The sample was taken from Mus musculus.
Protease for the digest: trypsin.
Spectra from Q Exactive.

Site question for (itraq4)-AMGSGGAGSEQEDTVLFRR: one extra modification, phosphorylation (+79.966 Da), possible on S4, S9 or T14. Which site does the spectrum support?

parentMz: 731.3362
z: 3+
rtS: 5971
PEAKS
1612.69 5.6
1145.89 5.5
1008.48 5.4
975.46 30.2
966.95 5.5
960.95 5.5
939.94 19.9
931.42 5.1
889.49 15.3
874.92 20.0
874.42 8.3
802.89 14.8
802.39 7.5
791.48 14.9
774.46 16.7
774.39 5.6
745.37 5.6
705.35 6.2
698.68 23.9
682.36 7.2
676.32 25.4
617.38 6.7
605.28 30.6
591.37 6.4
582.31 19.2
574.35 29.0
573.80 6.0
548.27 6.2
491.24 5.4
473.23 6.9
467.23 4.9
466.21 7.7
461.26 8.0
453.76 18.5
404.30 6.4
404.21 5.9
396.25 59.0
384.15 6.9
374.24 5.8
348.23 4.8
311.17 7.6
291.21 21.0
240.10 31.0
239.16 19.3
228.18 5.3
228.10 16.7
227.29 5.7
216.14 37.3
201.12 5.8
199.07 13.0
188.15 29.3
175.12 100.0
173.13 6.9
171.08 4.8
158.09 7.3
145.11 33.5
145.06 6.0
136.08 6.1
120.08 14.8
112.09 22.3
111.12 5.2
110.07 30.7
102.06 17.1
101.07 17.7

The position is S9, as in (itraq4)-AMGSGGAGS(ph)EQEDTVLFRR. The assignment to S9 agrees with b5 at 548.27, b6 at 605.28 and b7 at 676.32, while the assignment to S4 does not. Placement on S9 fits y6^2 at 396.25, y7^2 at 453.76 and y9^2 at 582.31; placement on T14 does not.

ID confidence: almost certain
Matched peaks:
- 175.12: y1
- 396.25: y6^2
- 216.14: b1
- 145.11: tag ion
- 605.28: b6
- 188.15: a1
- 574.35: y4-NH3
- 676.32: b7
- 698.68: precursor-H3PO4^3
- 112.09: imm R-NH3
- 939.94: y18-H3PO4^2
- 582.31: y9^2
- 453.76: y7^2
- 101.07: imm Q
- 102.06: imm E
- 774.46: y6-NH3
- 889.49: y7-NH3
- 791.48: y6
- 120.08: imm F
- 874.42: y17-H3PO4^2
- 461.26: y3-NH3
- 802.39: y15-H3PO4^2
- 158.09: y1-NH3
- 173.13: int(TV-CO)
- 473.23: b4-H2O
- 591.37: y4
- 548.27: b5
- 573.80: y9-NH3^2
- 145.06: int(GS)
- 404.21: b3
- 201.12: int(TV)
- 745.37: y13-H3PO4^2
- 491.24: b4